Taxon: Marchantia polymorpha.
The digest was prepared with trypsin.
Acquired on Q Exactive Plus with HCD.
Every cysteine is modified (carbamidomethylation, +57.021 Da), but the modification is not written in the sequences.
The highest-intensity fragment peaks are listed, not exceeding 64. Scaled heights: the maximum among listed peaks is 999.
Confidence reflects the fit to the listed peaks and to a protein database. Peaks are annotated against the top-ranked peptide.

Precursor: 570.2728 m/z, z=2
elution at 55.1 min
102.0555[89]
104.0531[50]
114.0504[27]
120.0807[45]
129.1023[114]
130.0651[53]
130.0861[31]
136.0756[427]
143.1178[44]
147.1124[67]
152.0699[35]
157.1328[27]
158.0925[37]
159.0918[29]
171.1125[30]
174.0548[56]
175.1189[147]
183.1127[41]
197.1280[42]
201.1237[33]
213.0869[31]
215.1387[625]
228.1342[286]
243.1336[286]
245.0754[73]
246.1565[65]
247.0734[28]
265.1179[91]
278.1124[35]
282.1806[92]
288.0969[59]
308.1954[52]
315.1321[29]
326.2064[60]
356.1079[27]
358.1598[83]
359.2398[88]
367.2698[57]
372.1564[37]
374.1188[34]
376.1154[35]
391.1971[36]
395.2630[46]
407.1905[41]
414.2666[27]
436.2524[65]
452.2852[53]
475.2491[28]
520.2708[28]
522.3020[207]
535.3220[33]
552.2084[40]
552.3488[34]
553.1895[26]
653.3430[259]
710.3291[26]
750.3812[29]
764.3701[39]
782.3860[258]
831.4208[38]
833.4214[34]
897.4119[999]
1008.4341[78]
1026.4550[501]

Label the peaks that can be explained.
- 175.1189: y1 +R
- 246.1565: y2 +A
- 359.2398: y3 +L
- 522.3020: y4 +Y
- 653.3430: y5 +M
- 782.3860: y6 +E
- 897.4119: y7 +D
- 1026.4550: y8 +E
- 243.1336: b2 +IE
- 358.1598: b3 +D
- 158.0925: y1-NH3
- 764.3701: y6-H2O
- 215.1387: a2
- 245.0754: ED internal
- 356.1079: EDE-H2O internal
- 374.1188: EDE internal
- 376.1154: DEM internal
- 102.0555: E immonium
- 104.0531: M immonium
- 136.0756: Y immonium

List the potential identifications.
IEDEMYLAR
Estimated confidence: 0.99
Next best: none found

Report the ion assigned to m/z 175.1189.
m/z 175.1189, ion y1, the last residue (R), charge 1+.